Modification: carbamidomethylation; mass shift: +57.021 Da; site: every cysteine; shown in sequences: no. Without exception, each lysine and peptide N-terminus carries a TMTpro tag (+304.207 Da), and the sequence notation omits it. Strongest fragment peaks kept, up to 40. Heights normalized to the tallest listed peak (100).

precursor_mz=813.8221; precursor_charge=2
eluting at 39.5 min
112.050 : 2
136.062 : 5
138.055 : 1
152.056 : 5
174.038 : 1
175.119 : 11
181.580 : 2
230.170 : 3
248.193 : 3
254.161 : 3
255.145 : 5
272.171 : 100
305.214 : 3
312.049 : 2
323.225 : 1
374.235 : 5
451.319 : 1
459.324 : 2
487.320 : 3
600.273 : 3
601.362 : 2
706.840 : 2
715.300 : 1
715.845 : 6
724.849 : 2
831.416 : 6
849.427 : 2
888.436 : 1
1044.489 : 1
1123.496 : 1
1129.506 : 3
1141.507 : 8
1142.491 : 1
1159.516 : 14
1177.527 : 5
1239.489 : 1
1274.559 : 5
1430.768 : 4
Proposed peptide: S[Phospho]INDDGS[Phospho]SDPR [0.50] or S[Phospho]INDDGSS[Phospho]DPR [0.45]
Same sequence; the site is what is uncertain.
Annotation (top candidate): y1 (175.119), y2 (272.171), y2-18 (254.161), y2-17 (255.145), y6-98 (600.273), y7-98 (715.300), b2-98 (487.320), b3-98 (601.362), b5-98 (831.416), b6-98 (888.436), b8-98 (1142.491), cleaved tag (305.214)

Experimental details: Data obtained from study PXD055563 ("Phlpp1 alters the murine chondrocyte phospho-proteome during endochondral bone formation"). The sample comes from Mus musculus. The sample: material: chondrocytes; extract: phosphopeptide enriched (Fe-NTA); fraction: 07. Cleaved with trypsin. MS instrument: Orbitrap Fusion Lumos.